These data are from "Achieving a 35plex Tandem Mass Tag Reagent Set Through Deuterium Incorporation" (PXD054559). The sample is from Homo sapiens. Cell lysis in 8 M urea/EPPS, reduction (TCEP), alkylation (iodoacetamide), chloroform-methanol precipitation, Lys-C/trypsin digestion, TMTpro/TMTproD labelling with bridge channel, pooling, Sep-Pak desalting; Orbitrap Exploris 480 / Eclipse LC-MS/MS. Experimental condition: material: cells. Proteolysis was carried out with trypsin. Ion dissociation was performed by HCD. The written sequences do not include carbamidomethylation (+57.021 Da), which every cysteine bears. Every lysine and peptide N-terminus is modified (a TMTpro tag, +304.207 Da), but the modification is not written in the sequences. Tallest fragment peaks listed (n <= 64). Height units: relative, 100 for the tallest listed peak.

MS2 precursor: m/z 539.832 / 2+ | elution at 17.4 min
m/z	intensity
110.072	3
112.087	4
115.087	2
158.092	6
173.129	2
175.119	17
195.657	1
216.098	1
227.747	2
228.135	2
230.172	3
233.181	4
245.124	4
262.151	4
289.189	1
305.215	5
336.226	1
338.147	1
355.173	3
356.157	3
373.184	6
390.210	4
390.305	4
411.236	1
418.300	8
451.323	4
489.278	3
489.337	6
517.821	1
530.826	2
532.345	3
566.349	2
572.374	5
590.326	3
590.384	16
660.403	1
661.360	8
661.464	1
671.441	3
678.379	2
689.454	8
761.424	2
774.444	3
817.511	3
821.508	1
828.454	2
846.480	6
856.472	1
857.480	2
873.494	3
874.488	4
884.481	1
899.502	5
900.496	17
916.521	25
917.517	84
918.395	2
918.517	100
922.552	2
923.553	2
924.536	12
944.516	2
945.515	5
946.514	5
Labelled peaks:
y1 +R	175.119
y2 +S	262.151
y3 +Q	390.210
y4 +V	489.278
y5 +T	590.326
y6 +A	661.360
b1 +L	418.300
b2 +A	489.337
b3 +T	590.384
b4 +V	689.454
b5 +Q	817.511
y1-NH3	158.092
y2-NH3	245.124
y3-NH3	373.184
b3-H2O	572.374
b4-H2O	671.441
a1	390.305
p-H2O^2+	530.826
imm R-NH3	112.087
cleaved tag	305.215
Interpretation: LATVQSR - secure, 99%
Modified residues: only the fixed ones
Molecular formula: C40[13C]7H84N12[15N]2O14
Theoretical neutral mass: 1077.6467 Da
Explained intensity: 26%
Bond coverage: 6 of 6